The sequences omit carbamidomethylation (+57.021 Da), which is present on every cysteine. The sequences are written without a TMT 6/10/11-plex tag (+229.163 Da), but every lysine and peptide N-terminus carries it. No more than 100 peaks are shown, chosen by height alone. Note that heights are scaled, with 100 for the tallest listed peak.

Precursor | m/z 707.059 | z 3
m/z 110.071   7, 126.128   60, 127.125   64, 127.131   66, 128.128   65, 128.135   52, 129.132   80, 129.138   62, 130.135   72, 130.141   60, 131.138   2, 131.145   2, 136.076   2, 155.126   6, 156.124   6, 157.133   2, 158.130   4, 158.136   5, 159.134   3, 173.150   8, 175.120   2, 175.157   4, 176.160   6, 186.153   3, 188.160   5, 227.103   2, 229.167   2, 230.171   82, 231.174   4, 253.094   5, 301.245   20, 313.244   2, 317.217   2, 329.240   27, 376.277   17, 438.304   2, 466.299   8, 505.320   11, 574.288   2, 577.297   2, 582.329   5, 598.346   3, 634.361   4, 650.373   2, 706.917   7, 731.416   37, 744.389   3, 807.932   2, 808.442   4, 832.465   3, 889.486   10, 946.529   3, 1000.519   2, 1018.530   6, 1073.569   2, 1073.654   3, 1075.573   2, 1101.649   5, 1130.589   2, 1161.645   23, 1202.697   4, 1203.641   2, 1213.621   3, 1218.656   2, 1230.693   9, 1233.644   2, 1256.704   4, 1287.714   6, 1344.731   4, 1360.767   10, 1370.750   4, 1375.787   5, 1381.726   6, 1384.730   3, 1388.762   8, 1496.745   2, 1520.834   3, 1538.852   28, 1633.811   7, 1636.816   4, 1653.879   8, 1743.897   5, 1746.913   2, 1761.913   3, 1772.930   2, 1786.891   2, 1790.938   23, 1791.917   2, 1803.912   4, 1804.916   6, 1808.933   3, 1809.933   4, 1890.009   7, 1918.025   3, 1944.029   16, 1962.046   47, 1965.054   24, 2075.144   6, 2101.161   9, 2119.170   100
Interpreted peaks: 376.277 -> y1 | 505.320 -> y2 | 634.361 -> y3 | 731.416 -> y4 | 832.465 -> y5 | 889.486 -> y6 | 1018.530 -> y7 | 1375.787 -> y8 | 1538.852 -> y9 | 1653.879 -> y10 | 1790.938 -> y11 | 329.240 -> b1 | 466.299 -> b2 | 744.389 -> b4 | 1101.649 -> b5 | 1230.693 -> b6 | 1287.714 -> b7 | 1388.762 -> b8 | 807.932 -> b10++ | 1743.897 -> b11 | 1000.519 -> y7-H2O | 1520.834 -> y9-H2O | 1772.930 -> y11-H2O | 1370.750 -> b8-H2O | 301.245 -> a1 | 438.304 -> a2 | 1073.654 -> a5 | 1202.697 -> a6 | 1360.767 -> a8 | 2119.170 -> precursor | 650.373 -> internal YKE | 110.071 -> imm(H) | 136.076 -> imm(Y) | 230.171 -> whole tag | 126.128 -> reporter ion | 127.125 -> reporter ion | 127.131 -> reporter ion | 128.128 -> reporter ion | 128.135 -> reporter ion | 129.132 -> reporter ion | 129.138 -> reporter ion | 130.135 -> reporter ion | 130.141 -> reporter ion | 131.138 -> reporter ion | 131.145 -> reporter ion | 231.174 -> whole tag isotope
Leading candidate: VHDYKEGTPEEK
Reliability: 99%
Elemental formula: C86[13C]12H154N19[15N]3O29
Explained intensity: 78%
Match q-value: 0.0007
Taxon: Homo sapiens
Neutral mass: 2118.155 Da
Order not fixed by the main ion series: none

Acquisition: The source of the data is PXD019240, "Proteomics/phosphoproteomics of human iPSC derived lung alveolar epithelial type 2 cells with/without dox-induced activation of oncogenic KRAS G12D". The analysed material came from Homo sapiens. Conditions of this sample: strain: iPSC line with NKX2-1 GFP and SFTPC tdTomato reporters; material: iPSC-derived alveolar epithelial type 2 cells; genotype: doxycycline-inducible KRAS G12D in AAVS1; extract: whole proteome; tmt mix: doxycycline vs vehicle. Cleaved with trypsin. Acquisition instrument: Q Exactive HF-X. The software merged each recognised isotope cluster into one peak at charge 1.